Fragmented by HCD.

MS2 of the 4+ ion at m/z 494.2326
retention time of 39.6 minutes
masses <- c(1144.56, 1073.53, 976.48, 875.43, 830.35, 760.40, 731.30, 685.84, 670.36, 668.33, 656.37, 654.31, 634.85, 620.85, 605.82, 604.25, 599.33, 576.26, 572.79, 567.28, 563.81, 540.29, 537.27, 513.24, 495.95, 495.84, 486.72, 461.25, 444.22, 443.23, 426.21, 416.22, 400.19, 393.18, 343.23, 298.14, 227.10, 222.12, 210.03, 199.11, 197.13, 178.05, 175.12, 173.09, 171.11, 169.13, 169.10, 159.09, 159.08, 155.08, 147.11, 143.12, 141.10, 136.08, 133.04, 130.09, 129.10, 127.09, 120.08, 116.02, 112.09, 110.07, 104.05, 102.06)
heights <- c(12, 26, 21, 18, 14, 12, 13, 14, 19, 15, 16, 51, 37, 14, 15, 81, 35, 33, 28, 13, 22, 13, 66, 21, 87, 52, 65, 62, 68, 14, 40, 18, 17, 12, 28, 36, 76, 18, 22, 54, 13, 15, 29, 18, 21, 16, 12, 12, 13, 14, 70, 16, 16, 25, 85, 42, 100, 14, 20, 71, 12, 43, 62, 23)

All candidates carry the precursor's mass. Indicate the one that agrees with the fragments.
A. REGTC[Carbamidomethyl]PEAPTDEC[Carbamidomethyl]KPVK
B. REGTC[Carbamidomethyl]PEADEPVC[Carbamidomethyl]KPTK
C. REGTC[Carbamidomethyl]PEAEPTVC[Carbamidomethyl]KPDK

A.

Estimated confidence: high, 99%
Ions assigned: 147.11 y1; 343.23 y3; 760.40 y6; 875.43 y7; 976.48 y8; 1073.53 y9; 537.27 y9(2+); 1144.56 y10; 572.79 y10(2+); 685.84 y12(2+); 444.22 b4; 604.25 b5; 830.35 b7; 129.10 y1-18; 130.09 y1-17; 426.21 b4-18; 416.22 a4; 576.26 a5; 298.14 internal PEA; 731.30 internal PTDEC[Carbamidomethyl]K; 102.06 Imm-E; 112.09 Imm-R-17; 133.04 Imm-C(cam)